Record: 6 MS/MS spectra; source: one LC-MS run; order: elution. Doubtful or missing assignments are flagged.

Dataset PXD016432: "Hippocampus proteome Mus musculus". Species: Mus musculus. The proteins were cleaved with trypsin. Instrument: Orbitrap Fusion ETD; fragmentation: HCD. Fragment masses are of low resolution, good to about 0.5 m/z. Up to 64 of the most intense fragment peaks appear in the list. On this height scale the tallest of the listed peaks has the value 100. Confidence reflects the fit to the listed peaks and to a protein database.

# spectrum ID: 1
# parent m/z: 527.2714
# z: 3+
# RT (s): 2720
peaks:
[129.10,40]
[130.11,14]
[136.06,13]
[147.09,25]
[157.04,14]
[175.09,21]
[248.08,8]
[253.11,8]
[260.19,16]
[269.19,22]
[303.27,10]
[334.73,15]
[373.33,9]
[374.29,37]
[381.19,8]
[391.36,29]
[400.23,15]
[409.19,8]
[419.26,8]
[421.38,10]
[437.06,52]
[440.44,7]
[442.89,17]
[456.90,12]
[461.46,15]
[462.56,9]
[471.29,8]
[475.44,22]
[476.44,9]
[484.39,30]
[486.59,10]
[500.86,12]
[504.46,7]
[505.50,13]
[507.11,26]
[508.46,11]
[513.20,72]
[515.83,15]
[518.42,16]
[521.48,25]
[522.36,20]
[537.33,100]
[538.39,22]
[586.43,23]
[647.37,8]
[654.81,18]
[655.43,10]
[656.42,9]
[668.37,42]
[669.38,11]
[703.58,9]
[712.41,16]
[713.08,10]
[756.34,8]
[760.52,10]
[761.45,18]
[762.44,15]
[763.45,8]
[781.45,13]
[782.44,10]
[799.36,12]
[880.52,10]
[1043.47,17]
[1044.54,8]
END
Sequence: (carb)-LDHKFDLMYAKR
Estimated probability: 0.85
Other candidates: something unlisted (0.15)
Share of listed intensity explained: 55%
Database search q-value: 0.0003
Precursor neutral mass: 1578.792 Da
Peak annotations:
129.10,a_1
136.06,immonium Y
157.04,b_1 or y_1-H2O
175.09,y_1
269.19,b_4^2 or y_4^2
303.27,y_2
334.73,y_5^2
374.29,y_3
381.19,a_3
400.23,b_6^2
409.19,b_3
437.06,y_10^3
456.90,b_7^2
513.20,b_8-H2O^2 or y_8-H2O^2
521.48,precursor-H2O^3
537.33,y_4 or b_4
586.43,y_9^2
654.81,y_10^2
668.37,y_5
669.38,y_5 13C
703.58,b_11^2 or y_11-H2O^2
712.41,y_11^2
781.45,y_6
799.36,b_6
1043.47,b_8 or y_8

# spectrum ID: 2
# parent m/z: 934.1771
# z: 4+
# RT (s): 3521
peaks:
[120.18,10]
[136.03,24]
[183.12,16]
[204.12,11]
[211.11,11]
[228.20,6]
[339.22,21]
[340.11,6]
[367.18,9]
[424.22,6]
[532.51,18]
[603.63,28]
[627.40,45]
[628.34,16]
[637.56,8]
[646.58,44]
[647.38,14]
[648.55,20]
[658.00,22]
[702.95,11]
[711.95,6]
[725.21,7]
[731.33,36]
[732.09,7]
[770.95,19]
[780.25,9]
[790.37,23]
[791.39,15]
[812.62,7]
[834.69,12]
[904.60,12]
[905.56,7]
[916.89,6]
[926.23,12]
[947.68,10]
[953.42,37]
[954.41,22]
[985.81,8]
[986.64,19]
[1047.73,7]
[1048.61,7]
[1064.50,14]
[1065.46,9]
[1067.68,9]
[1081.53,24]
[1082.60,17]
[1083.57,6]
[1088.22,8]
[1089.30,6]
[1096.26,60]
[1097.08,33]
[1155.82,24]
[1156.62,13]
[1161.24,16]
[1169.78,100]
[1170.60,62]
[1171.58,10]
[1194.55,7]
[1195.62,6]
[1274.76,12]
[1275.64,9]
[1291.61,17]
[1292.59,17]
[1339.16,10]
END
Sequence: unidentified
Precursor neutral mass: 3732.679 Da

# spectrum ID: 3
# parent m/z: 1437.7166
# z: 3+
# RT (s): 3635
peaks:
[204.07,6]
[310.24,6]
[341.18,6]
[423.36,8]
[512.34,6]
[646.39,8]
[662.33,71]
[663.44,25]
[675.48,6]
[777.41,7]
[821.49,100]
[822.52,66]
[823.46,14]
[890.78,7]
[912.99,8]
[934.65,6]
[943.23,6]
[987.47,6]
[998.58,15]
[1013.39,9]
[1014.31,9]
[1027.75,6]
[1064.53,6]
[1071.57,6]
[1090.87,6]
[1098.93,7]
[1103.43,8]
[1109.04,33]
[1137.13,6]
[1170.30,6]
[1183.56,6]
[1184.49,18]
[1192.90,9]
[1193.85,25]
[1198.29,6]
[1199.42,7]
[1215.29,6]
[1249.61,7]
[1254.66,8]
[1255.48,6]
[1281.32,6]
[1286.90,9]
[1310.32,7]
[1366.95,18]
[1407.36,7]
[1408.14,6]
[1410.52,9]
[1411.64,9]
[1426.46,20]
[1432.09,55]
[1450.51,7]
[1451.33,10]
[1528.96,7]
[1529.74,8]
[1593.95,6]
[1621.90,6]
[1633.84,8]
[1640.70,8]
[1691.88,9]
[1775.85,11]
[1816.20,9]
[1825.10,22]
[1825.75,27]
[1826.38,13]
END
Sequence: VITAFNDGLNHLDSLKGTFASLSELHC(cam)DKLHVDPENFR with an M+1 precursor
Estimated probability: 0.60
Other candidates: VITAFNDGLN(deam)HLDSLKGTFASLSELHC(cam)DKLHVDPENFR (0.30)
Either deamidation, or the instrument picked a heavier isotope.
Precursor neutral mass: 4310.128 Da (M+1 peak)
Peak annotations for the first candidate:
646.39,b_6
662.33,y_5
663.44,y_5 13C
777.41,y_6
998.58,y_16^2
1013.39,y_8
1192.90,b_23-H2O^2 or b_23-NH3^2
1254.66,y_10
1255.48,y_10 13C
1286.90,y_22^2
1366.95,y_36^3
1407.36,y_24^2
1410.52,b_13
1411.64,b_13 13C
1450.51,y_25^2
1528.96,b_28^2
1529.74,y_12
1775.85,y_31^2
1816.20,b_33-H2O^2 or b_33-NH3^2
1825.10,b_33^2

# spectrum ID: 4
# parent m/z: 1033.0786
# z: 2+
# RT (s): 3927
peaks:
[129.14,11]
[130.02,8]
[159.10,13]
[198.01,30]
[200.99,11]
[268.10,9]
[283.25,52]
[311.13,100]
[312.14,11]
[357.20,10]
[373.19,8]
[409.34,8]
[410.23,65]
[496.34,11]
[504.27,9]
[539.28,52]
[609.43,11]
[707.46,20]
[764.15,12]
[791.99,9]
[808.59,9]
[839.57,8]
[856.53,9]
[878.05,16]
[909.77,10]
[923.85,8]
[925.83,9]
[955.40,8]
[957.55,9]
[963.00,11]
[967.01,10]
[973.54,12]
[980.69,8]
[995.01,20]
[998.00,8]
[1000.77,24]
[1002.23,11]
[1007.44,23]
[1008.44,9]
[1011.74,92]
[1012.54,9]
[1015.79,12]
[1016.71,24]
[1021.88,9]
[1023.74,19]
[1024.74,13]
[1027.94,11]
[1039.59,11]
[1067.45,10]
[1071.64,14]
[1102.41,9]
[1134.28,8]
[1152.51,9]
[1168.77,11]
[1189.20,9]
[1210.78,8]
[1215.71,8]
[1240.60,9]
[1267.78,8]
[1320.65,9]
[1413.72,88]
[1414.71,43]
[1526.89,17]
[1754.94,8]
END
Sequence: (carb)-PGIVELPTLEELKVEEVK
Estimated probability: 0.90
Share of listed intensity explained: 50%
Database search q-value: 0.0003
Taxon: Mus musculus
Precursor neutral mass: 2064.143 Da
Peak annotations:
129.14,y_1-H2O
198.01,b_2
283.25,a_3
311.13,b_3
357.20,y_3-H2O
410.23,b_4
504.27,y_4
539.28,b_5
707.46,y_12^2
764.15,y_13^2
878.05,y_15^2
955.40,y_8-H2O
963.00,y_17^2
973.54,y_8
1215.71,y_10
1413.72,y_12
1414.71,y_12 13C
1526.89,y_13
1754.94,y_15

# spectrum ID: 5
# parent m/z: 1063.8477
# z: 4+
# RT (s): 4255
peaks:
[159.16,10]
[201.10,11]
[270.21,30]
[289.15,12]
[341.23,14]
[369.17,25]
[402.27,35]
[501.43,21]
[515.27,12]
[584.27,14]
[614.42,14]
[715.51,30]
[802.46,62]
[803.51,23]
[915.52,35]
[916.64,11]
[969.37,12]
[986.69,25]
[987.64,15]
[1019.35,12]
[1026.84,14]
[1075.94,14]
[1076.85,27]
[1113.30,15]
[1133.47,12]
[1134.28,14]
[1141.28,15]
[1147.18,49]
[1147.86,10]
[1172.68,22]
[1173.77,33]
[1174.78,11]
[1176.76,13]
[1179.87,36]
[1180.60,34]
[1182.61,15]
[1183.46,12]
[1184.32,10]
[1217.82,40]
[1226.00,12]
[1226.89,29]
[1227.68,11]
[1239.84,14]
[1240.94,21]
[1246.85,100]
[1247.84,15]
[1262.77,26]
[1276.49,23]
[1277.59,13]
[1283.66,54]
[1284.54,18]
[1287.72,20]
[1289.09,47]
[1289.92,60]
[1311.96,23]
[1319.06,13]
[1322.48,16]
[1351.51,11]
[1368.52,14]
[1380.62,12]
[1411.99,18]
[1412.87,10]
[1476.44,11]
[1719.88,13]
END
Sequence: ISSVQSIVPALEIAN(deam)AHRKPLVIIAEDVDGEALSTLVLNR
Estimated probability: 0.45
Other candidates: ISSVQSIVPALEIANAHRKPLVIIAEDVDGEALSTLVLNR with an M+1 precursor (0.30); something unlisted (0.25)
Either deamidation, or the instrument picked a heavier isotope.
Precursor neutral mass: 4251.362 Da
Peak annotations for the first candidate:
201.10,b_2
270.21,b_3-H2O
289.15,y_2
369.17,b_4-H2O
402.27,y_3
501.43,y_4
515.27,b_5
584.27,b_6-H2O
614.42,y_5
715.51,y_6
802.46,y_7
803.51,y_7 13C
915.52,y_8
916.64,y_8 13C
986.69,y_9
987.64,y_9 13C
1147.18,y_32^3
1172.68,y_11
1217.82,y_34^3
1246.85,y_35^3
1276.49,b_24^2
1287.72,y_12
1311.96,b_25^2
1322.48,b_38^3 or y_37^3
1351.51,y_38^3
1380.62,y_39^3
1719.88,y_32^2

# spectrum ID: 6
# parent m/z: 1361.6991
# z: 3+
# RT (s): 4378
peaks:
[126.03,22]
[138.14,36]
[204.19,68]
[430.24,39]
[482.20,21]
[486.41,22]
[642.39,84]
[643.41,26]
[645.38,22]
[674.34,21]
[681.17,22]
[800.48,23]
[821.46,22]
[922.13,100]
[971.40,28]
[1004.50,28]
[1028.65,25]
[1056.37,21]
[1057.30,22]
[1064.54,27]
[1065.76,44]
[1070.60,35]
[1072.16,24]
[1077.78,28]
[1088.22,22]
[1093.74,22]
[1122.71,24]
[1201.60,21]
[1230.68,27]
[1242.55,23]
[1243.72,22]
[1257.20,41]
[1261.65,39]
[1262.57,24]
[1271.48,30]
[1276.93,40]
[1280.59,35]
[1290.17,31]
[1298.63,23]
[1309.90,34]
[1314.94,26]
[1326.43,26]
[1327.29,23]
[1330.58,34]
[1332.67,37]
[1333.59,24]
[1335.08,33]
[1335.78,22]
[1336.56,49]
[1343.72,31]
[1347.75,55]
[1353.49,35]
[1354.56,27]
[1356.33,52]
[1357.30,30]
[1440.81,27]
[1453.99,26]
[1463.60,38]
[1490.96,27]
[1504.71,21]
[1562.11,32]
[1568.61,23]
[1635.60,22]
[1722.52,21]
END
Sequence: unknown
Precursor neutral mass: 4082.075 Da